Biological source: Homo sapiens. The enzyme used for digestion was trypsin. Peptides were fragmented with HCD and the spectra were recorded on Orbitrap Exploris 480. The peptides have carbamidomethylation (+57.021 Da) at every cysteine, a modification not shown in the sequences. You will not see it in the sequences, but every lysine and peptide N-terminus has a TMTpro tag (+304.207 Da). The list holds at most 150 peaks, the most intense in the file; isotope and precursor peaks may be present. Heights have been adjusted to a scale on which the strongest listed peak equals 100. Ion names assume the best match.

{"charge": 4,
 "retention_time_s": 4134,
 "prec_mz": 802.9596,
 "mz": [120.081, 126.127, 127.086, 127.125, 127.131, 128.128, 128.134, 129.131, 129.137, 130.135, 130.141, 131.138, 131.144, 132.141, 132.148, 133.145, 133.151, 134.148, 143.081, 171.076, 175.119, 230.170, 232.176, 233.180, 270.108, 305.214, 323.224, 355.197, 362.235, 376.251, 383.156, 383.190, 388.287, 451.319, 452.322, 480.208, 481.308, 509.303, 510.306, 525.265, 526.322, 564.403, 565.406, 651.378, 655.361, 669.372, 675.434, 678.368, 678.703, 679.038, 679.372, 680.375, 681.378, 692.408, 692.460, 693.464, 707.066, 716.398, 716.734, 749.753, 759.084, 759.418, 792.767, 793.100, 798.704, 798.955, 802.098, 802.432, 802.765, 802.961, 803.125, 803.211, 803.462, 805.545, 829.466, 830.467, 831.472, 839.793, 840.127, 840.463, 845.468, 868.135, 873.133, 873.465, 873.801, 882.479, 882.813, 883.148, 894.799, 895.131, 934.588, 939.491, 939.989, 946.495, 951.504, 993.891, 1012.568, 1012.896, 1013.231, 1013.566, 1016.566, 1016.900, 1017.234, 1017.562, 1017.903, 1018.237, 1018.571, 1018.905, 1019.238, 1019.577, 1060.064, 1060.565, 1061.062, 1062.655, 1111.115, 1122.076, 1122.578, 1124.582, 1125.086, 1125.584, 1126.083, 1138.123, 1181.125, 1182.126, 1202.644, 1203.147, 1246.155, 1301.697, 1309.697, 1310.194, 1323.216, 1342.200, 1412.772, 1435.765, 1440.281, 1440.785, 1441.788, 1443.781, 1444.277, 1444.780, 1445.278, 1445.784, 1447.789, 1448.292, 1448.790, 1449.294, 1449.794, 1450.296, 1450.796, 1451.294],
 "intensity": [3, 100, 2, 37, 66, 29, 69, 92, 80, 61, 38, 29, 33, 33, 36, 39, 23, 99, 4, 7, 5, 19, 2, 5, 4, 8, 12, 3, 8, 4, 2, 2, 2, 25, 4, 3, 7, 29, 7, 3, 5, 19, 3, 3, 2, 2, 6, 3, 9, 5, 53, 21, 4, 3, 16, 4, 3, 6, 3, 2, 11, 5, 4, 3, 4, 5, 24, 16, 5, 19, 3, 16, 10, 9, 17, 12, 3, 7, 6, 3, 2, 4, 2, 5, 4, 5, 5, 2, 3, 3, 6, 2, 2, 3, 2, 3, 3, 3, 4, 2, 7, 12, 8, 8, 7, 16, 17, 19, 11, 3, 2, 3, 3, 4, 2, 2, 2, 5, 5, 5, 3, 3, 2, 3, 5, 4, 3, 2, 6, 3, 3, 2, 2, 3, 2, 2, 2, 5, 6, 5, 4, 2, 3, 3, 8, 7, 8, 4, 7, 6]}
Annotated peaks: 451.319 y_1, 564.403 y_2, 692.460 y_3, 805.545 y_4, 934.588 y_5, 1062.655 y_6, 376.251 b_1, 526.322 b_4^2, 655.361 b_6^2, 678.703 b_9^3, 716.398 b_10^3, 1138.123 b_11^2, 759.084 b_11^3, 1202.644 b_12^2, 839.793 b_13^3, 1323.216 b_14^2, 882.479 b_14^3, 675.434 y_3-NH3, 798.704 precursor-NH3^4, 802.961 precursor^4, 305.214 tag ion, 126.127 reporter, 127.125 reporter, 127.131 reporter, 128.128 reporter, 128.134 reporter, 129.131 reporter, 129.137 reporter, 130.135 reporter, 130.141 reporter, 131.138 reporter, 131.144 reporter, 132.141 reporter, 132.148 reporter, 133.145 reporter, 133.151 reporter, 134.148 reporter, 452.322 y_1 13C, 565.406 y_2 13C, 679.038 b_9^3 13C, 693.464 y_3 13C, 716.734 b_10^3 13C, 759.418 b_11^3 13C, 798.955 precursor-NH3^4 13C, 803.211 precursor^4 13C, 803.462 precursor^4 13C2, 840.127 b_13^3 13C, 840.463 b_13^3 13C2, 882.813 b_14^3 13C, 883.148 b_14^3 13C2, 1203.147 b_12^2 13C
Proposed peptide: AQKDEEKM(diox)EIQEIQLK (prob. 85%); else something unlisted (prob. 15%)
Elemental formula: C115[13C]28H242N26[15N]8O44S
Calculated monoisotopic mass: 3207.8167 Da
Error: -2.3 ppm
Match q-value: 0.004
Organism: Homo sapiens
Observed mass: 3207.809 Da